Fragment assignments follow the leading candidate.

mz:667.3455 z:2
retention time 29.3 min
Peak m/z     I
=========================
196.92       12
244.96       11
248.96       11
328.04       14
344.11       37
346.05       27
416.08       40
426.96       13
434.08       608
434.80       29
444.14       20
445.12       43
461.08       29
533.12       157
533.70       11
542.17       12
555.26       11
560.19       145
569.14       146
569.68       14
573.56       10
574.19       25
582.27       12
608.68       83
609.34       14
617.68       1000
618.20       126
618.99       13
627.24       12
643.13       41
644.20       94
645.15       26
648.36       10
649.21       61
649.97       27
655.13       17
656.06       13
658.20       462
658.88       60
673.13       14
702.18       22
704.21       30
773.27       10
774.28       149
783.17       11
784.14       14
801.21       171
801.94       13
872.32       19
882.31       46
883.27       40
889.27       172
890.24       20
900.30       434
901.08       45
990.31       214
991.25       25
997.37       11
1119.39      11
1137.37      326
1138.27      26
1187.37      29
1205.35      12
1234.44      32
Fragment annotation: 344.11: b3 | 416.08: y4-H2O | 434.08: y4 | 445.12: b4 | 533.12: y5 | 560.19: b5 | 569.14: y10^2 | 608.68: y11-H2O^2 | 617.68: y11^2 | 643.13: y6-H2O | 644.20: y6-NH3 | 645.15: y6-NH3 13C | 658.20: parent-H2O^2 | 774.28: y7 | 801.21: b7 | 882.31: b8-H2O | 889.27: y8 | 890.24: y8 13C | 900.30: b8 | 990.31: y9 | 991.25: y9 13C | 997.37: b9 | 1137.37: y10 | 1138.27: y10 13C | 1187.37: b11 | 1234.44: y11
Candidate peptides:
1. VPFTDLQVPSCK | almost certain, 99%
Formula: C60H96N14O18S | Calculated mass: 1332.6748 Da | Mass error: +1.3 ppm | Matched intensity: 84% | Bonds covered: 9 of 11 | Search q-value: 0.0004 | Protein: Apolipoprotein B-100 (APOB, P04114) | Protein positions: 3751-3762 | Protein's organism: Homo sapiens | Specificity: one end was not made by the enzyme

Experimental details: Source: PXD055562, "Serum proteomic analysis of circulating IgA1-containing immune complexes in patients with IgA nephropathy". Sample origin: Homo sapiens. Enzyme used for proteolysis: trypsin. Acquisition was done on LTQ Orbitrap Velos. Fragments were measured at unit resolution, so match them within 0.5 m/z.